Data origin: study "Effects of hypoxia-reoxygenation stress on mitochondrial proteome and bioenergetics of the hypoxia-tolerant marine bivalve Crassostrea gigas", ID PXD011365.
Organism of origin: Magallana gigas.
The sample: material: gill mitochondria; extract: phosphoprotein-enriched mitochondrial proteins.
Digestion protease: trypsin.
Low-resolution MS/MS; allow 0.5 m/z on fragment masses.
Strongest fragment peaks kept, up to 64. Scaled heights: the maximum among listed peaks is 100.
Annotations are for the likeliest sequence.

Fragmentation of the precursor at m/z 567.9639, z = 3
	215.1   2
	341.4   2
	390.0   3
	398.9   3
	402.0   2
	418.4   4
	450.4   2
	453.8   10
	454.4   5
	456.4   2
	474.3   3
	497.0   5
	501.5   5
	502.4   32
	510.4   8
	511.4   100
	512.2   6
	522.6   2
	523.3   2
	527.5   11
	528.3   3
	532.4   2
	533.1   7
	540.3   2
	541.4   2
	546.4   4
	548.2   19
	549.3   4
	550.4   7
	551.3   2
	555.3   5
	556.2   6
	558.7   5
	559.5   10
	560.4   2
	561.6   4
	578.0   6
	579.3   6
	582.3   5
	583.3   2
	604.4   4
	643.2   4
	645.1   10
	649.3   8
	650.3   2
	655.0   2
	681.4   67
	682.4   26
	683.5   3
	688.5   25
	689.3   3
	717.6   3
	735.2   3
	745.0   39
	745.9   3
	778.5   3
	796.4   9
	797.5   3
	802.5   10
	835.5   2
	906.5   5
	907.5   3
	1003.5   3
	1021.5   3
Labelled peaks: y5 548.2, y6 +T 649.3, y7 +F 796.4, y10 +PGA 1021.5, b5 582.3, b6 +V 681.4, b8 +PG 835.5, b8^2 418.4, b9 +A 906.5, b10^2 +F 527.5, b13^2 +TPG 655.0, y10-18^2 502.4, b9^2 or y9-18^2 453.8, y10^2 or b4 511.4, y5+i 549.3, b5+i 583.3, y6+i 650.3, b6+i 682.4, y7+i 797.5, b9+i 907.5
Matches: {"HIIFAVPGAFTPGC(cam)SK": 0.99}
Formula: C79H120N20O20S
Calculated mass: 1700.8708 Da
Share of listed intensity explained: 57%
Backbone bonds with an ion: 7 of 15
Source protein: Peroxiredoxin-5 (CGI_10027917, K1R7F8)
Species: Magallana gigas
Order not shown by the fragments: H1-A5, P7-G8, P12-G13, C14-K16